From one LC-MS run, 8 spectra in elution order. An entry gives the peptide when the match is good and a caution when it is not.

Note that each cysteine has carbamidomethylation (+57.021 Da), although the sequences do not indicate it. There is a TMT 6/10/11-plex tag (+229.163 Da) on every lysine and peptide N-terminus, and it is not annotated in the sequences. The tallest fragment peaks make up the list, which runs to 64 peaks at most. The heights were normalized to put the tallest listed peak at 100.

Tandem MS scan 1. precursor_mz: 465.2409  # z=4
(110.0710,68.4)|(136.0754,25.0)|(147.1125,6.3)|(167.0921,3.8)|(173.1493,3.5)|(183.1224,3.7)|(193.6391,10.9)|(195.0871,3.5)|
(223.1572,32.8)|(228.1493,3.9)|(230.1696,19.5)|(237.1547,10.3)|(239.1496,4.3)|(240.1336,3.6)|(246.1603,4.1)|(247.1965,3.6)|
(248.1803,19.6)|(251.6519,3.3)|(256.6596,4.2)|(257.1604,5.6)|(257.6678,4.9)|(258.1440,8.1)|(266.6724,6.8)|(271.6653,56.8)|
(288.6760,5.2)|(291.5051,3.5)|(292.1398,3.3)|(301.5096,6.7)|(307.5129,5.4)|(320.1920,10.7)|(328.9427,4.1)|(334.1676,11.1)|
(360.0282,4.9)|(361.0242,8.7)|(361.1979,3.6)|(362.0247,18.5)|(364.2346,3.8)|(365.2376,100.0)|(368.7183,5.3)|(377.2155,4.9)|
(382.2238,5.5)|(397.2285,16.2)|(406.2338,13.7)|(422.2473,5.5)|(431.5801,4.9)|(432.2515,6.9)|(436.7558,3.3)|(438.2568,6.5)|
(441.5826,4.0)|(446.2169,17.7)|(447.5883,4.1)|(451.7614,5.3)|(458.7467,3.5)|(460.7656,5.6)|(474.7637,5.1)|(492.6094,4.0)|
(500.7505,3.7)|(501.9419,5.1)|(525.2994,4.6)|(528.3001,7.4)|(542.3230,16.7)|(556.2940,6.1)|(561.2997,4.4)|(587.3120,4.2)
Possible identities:
1. RSS(ph)PPGHYYQK, 0.85
2. RS(ph)SPPGHYYQK, 0.10
The peaks do not settle the modification site.
Molecular formula: C75[13C]8H127N20[15N]2O24P | Monoisotopic mass: 1856.9340 Da | Explained intensity: 40% | Order not fixed by the main ion series: S3-P4, P5-G6, H7-K11
Peak annotations for the leading candidate: 110.0710 is immonium H; 271.6653 is b3-H3PO4^2+; 136.0754 is immonium Y; 230.1696 is whole tag; 446.2169 is b6^2+; 542.3230 is b3-H3PO4; 397.2285 is b6-H3PO4^2+; 193.6391 is b1^2+; 320.1920 is b4-H3PO4^2+; 237.1547 is b2^2+; 368.7183 is b5-H3PO4^2+; 561.2997 is y7^2+; 228.1493 is b2-H2O^2+; 292.1398 is PGH internal

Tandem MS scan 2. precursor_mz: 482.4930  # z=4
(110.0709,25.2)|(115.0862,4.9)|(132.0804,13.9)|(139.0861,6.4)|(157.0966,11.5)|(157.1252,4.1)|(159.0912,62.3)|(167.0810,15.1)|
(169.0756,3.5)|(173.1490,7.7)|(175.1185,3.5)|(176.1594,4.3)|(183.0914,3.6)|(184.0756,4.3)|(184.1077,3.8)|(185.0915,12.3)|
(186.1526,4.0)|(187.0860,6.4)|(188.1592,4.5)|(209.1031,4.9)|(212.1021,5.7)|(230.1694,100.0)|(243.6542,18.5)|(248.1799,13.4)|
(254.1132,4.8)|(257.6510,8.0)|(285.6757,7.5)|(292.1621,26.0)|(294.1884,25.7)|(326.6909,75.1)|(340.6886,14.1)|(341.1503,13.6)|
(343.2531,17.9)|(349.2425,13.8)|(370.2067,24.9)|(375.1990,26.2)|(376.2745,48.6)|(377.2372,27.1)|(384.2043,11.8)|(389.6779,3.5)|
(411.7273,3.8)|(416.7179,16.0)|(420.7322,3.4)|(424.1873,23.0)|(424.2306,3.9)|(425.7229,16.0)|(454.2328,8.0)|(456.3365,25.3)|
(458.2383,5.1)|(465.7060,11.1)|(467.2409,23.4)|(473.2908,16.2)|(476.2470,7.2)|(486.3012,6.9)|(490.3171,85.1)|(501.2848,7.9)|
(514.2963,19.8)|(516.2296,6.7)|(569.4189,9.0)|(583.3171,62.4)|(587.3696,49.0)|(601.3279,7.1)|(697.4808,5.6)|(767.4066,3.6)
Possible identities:
1. FHS(ph)PSTTWSPNK, 0.98
Molecular formula: C79[13C]8H130N19[15N]2O26P | Monoisotopic mass: 1925.9443 Da | Explained intensity: 63% | Order not fixed by the main ion series: S5-S9
Peak annotations: 230.1694 is whole tag; 490.3171 is y2; 583.3171 is b3-H3PO4; 159.0912 is immonium W; 587.3696 is y3; 376.2745 is y1; 377.2372 is b1; 292.1621 is b3-H3PO4^2+; 294.1884 is y3^2+; 110.0709 is immonium H; 424.1873 is b5-H2O^2+; 514.2963 is b2; 473.2908 is y2-NH3; 167.0810 is PS-H2O internal; 340.6886 is b4-H3PO4^2+; 349.2425 is a1; 341.1503 is b3^2+; 185.0915 is PS internal; 384.2043 is b5-H3PO4^2+; 157.0966 is PS-CO internal; 257.6510 is b2^2+; 285.6757 is y3-NH3^2+; 486.3012 is a2; 212.1021 is PN internal; 184.1077 is PN-CO internal; 767.4066 is b5-H3PO4; 389.6779 is b4^2+

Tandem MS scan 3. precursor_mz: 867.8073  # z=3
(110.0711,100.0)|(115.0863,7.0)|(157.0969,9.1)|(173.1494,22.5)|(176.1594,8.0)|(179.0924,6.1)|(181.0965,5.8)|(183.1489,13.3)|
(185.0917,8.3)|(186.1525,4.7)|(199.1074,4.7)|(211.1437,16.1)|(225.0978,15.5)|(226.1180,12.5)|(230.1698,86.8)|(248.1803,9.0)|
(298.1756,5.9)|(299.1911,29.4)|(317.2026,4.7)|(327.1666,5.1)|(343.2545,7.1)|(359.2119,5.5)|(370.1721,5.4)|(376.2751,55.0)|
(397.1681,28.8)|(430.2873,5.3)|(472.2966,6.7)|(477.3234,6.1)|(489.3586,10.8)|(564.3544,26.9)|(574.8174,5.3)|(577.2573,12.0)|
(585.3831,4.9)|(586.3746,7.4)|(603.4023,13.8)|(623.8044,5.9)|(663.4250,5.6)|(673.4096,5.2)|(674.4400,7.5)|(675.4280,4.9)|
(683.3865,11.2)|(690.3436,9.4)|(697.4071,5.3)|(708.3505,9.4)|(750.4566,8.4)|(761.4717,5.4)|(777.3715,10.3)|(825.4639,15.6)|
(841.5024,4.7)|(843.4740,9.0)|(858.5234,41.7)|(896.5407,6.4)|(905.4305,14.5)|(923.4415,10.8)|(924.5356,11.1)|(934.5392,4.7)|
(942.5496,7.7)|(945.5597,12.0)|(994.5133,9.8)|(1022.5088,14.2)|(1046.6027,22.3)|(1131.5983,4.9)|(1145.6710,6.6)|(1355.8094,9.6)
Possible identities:
1. S(ph)PTLSQVHSPLVTSPSANLK, 0.99
Molecular formula: C106[13C]8H192N27[15N]2O37P | Monoisotopic mass: 2600.3981 Da | Explained intensity: 72% | Order not fixed by the main ion series: P2-L4, S5-Q6, H8-S9, P10-L11
Peak annotations: 110.0711 is immonium H; 230.1698 is whole tag; 376.2751 is y1; 858.5234 is y6; 397.1681 is b1; 1046.6027 is y8; 211.1437 is PL internal; 825.4639 is b6-H3PO4; 225.0978 is HS internal; 905.4305 is b6-H2O; 1022.5088 is b7; 603.4023 is y3; 183.1489 is PL-CO internal; 945.5597 is y7; 577.2573 is b3-H2O; 924.5356 is b7-H3PO4; 489.3586 is y2; 923.4415 is b6; 777.3715 is b5-H2O; 994.5133 is a7; 1355.8094 is y11; 708.3505 is b4; 690.3436 is b4-H2O; 157.0969 is SP-CO internal; 185.0917 is SP internal; 674.4400 is y4; 586.3746 is y3-NH3; 1145.6710 is y9; 298.1756 is SPL internal; 623.8044 is b9^2+; 181.0965 is PT-H2O internal; 761.4717 is y5; 370.1721 is PSAN internal; 574.8174 is b9-H3PO4^2+; 697.4071 is b5-H3PO4; 199.1074 is PT internal; 841.5024 is y6-NH3

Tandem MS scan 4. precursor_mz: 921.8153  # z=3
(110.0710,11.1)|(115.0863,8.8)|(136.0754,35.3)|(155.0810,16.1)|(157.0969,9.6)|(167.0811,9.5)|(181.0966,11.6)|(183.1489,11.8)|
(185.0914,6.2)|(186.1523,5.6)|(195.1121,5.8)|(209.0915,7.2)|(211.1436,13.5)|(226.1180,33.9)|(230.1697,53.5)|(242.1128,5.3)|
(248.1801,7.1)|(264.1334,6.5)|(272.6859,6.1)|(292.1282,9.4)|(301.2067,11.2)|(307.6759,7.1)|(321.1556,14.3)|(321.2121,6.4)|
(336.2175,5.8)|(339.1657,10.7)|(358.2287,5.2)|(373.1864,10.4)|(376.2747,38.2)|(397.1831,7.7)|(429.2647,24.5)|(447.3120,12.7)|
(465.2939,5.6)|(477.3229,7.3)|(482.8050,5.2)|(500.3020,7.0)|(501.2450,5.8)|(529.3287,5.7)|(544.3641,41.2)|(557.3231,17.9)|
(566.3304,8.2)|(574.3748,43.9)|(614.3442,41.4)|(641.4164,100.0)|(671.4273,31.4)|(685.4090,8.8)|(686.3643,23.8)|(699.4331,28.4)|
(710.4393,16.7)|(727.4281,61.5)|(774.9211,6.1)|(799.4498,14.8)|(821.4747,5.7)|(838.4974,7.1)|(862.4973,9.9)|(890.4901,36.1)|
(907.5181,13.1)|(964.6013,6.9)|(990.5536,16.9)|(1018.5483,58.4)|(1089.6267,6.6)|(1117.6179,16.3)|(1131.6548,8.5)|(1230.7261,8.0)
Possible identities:
1. AQQGLYQVPGPSPQFQS(ph)PPAK, 0.98
Molecular formula: C117[13C]8H194N29[15N]2O37P | Monoisotopic mass: 2762.4199 Da | Explained intensity: 71% | Order not fixed by the main ion series: P9-S17
Peak annotations: 641.4164 is y4; 727.4281 is b5; 1018.5483 is b7; 230.1697 is whole tag; 614.3442 is b4; 544.3641 is y3; 376.2747 is y1; 890.4901 is b6; 136.0754 is immonium Y; 226.1180 is PQ internal; 699.4331 is a5; 429.2647 is b2; 557.3231 is b3; 990.5536 is a7; 710.4393 is y5-H3PO4; 1117.6179 is b8; 155.0810 is PG internal; 447.3120 is y2; 301.2067 is b1; 339.1657 is PGPS internal; 373.1864 is PQF internal; 862.4973 is a6; 157.0969 is PS-CO internal; 167.0811 is PS-H2O internal; 292.1282 is YQ internal; 838.4974 is y6-H3PO4; 1089.6267 is a8; 264.1334 is YQ-CO internal; 321.2121 is y4^2+; 185.0914 is PS internal; 272.6859 is y3^2+; 774.9211 is y13-H3PO4^2+; 501.2450 is PQFQ internal; 195.1121 is PP internal; 529.3287 is a3; 242.1128 is GPS internal

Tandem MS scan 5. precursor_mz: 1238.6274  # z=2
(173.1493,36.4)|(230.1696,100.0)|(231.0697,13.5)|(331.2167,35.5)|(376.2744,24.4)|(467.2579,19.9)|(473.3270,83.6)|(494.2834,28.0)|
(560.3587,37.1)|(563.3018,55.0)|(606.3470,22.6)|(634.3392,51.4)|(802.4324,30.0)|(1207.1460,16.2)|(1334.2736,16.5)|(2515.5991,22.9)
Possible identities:
1. TYS(ph)APAINAIQGGSFESPK, 0.90
Molecular formula: C102[13C]8H173N24[15N]2O36P | Monoisotopic mass: 2475.2453 Da | Explained intensity: 78% | Order not fixed by the main ion series: S3-E16
Peak annotations: 230.1696 is whole tag; 473.3270 is y2; 563.3018 is b3-H3PO4; 634.3392 is b4-H3PO4; 560.3587 is y3; 331.2167 is b1; 802.4324 is b6-H3PO4; 494.2834 is b2; 376.2744 is y1; 467.2579 is PAINA internal

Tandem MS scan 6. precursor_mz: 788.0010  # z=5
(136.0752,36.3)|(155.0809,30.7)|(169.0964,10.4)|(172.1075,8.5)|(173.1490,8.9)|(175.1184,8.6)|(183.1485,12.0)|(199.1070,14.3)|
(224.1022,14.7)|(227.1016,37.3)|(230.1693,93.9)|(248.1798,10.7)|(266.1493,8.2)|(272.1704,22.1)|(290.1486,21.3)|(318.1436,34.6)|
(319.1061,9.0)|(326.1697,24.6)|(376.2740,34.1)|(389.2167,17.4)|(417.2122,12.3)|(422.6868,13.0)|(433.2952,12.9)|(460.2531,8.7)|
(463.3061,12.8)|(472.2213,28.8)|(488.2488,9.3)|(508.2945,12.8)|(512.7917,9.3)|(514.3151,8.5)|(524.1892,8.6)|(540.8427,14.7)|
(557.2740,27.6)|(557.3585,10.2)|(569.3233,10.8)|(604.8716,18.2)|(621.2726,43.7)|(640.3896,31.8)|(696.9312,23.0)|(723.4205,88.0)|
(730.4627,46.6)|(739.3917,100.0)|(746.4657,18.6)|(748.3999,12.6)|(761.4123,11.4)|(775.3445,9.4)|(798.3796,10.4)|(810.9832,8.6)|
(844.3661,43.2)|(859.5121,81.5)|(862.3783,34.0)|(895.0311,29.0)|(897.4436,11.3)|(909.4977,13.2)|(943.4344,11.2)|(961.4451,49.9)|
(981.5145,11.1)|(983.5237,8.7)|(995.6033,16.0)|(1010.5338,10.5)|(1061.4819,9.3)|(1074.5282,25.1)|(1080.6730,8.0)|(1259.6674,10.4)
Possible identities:
1. M(ox)EDPGSVLSTACGT(ph)PGYVAPEVLAQKPYSK, 0.55
2. M(ox)EDPGSVLS(ph)TACGTPGYVAPEVLAQKPYSK, 0.20
3. M(ox)EDPGSVLST(ph)ACGTPGYVAPEVLAQKPYSK, 0.20
4. M(ox)EDPGSVLSTACGTPGY(ph)VAPEVLAQKPYSK, 0.05
The peaks do not settle the modification site.
Peak annotations for the leading candidate: 230.1693 is whole tag; 723.4205 is y4; 859.5121 is y11^2+; 961.4451 is b7; 621.2726 is b3; 844.3661 is b6-H2O; 227.1016 is PE internal; 136.0752 is immonium Y; 318.1436 is PGY internal; 376.2740 is y1; 862.3783 is b6; 640.3896 is y7^2+; 155.0809 is PG internal; 895.0311 is y12^2+; 557.2740 is b3-CH4SO; 1074.5282 is b8; 326.1697 is PEV internal; 696.9312 is y8^2+; 746.4657 is y9^2+; 604.8716 is y6^2+; 540.8427 is y5^2+; 199.1070 is PE-CO internal; 463.3061 is y2; 417.2122 is PGYV internal; 897.4436 is b7-CH4SO; 943.4344 is b7-H2O; 1010.5338 is b8-CH4SO; 169.0964 is AP internal; 798.3796 is b6-CH4SO; 557.3585 is AQK internal; 775.3445 is b5; 488.2488 is PGYVA internal; 810.9832 is y10^2+; 1080.6730 is y5

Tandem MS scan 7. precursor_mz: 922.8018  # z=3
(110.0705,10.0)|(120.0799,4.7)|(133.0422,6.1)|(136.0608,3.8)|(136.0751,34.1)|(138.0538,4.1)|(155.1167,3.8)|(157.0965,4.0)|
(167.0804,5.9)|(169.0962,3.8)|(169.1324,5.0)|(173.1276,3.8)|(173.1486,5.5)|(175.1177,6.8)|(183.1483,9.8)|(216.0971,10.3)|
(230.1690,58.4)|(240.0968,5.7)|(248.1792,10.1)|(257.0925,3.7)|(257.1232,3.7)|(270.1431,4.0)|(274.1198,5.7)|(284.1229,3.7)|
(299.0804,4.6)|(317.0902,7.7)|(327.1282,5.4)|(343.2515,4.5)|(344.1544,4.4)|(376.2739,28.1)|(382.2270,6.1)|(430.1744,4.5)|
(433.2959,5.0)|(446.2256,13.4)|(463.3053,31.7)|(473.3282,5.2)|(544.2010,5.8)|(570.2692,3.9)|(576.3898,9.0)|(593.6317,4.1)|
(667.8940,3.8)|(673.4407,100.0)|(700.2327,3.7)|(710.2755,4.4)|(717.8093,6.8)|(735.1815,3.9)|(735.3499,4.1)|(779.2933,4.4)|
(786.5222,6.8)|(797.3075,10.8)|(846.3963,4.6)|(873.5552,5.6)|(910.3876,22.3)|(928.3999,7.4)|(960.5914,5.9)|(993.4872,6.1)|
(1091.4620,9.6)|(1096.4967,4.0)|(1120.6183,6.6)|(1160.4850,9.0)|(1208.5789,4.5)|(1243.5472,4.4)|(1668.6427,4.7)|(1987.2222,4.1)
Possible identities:
1. M(ox)S(ph)PSSLYSQQVLCSSIPLSK, 0.99
Molecular formula: C111[13C]8H199N26[15N]2O40PS2 | Monoisotopic mass: 2765.3787 Da | Explained intensity: 67% | Order not fixed by the main ion series: M1-S2, P3-L6, S8-L12
Peak annotations: 673.4407 is y4; 230.1690 is whole tag; 136.0751 is immonium Y; 463.3053 is y2; 376.2739 is y1; 910.3876 is b6-H2O; 446.2256 is b2-H3PO4; 797.3075 is b5-H2O; 216.0971 is SQ internal; 1091.4620 is b7; 576.3898 is y3; 1160.4850 is b8-H2O; 928.3999 is b6; 786.5222 is y5; 1120.6183 is y8; 993.4872 is b7-H3PO4; 133.0422 is immonium C(cam); 960.5914 is y7; 544.2010 is b2; 274.1198 is LC internal; 873.5552 is y6; 1208.5789 is b9-H3PO4; 344.1544 is SQQ internal; 710.2755 is b4-H2O; 257.1232 is QQ internal

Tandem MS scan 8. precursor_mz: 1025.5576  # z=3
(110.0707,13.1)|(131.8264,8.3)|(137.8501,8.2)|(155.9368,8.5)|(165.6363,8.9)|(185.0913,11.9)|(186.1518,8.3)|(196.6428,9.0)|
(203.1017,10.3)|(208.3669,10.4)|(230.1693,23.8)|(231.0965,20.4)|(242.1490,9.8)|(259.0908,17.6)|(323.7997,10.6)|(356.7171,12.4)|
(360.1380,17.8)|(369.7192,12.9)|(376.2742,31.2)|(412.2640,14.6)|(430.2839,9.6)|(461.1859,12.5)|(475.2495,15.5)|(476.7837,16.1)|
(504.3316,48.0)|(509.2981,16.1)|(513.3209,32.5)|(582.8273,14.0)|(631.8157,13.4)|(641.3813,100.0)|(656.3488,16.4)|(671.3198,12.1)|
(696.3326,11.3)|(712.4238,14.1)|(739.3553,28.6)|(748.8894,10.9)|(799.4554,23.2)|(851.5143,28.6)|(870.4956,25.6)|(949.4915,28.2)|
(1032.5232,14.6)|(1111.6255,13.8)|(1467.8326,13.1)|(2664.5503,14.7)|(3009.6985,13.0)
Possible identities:
1. SLT(ph)QPITTEEVVIAATLQASAHQK, 0.95
Molecular formula: C126[13C]8H227N32[15N]2O45P | Monoisotopic mass: 3073.6466 Da | Explained intensity: 56% | Order not fixed by the main ion series: S1-L2, T3-Q4, P5-I6, T7-V12, I13-Q18, A21-H22
Peak annotations: 504.3316 is y2; 513.3209 is b3-H3PO4; 376.2742 is y1; 739.3553 is b4; 851.5143 is b6-H3PO4; 949.4915 is b6; 870.4956 is y6; 230.1693 is whole tag; 799.4554 is y5; 231.0965 is TE internal; 360.1380 is TEE internal; 259.0908 is EE internal; 1032.5232 is b7-H2O; 712.4238 is y4; 110.0707 is immonium H; 1467.8326 is y12; 461.1859 is TTEE internal; 356.7171 is y4^2+; 671.3198 is PITTEE internal; 185.0913 is TT-H2O internal; 203.1017 is TT internal; 242.1490 is LQ internal; 430.2839 is b2

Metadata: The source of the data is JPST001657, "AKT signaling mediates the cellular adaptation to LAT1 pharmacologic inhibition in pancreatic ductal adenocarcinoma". This one is from Homo sapiens. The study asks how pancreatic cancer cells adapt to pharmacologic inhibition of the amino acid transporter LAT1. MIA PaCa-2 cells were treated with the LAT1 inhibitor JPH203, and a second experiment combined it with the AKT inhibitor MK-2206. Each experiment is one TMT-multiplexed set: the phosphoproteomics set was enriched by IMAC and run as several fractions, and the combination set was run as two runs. Cell lysates digested, labelled with tandem mass tags, phosphopeptides enriched by immobilized metal affinity chromatography (stepwise elution fractions); LC-MS/MS on a Q Exactive with MS2-based TMT quantitation. Protein digestion was performed with trypsin. The peptides were measured on Q Exactive.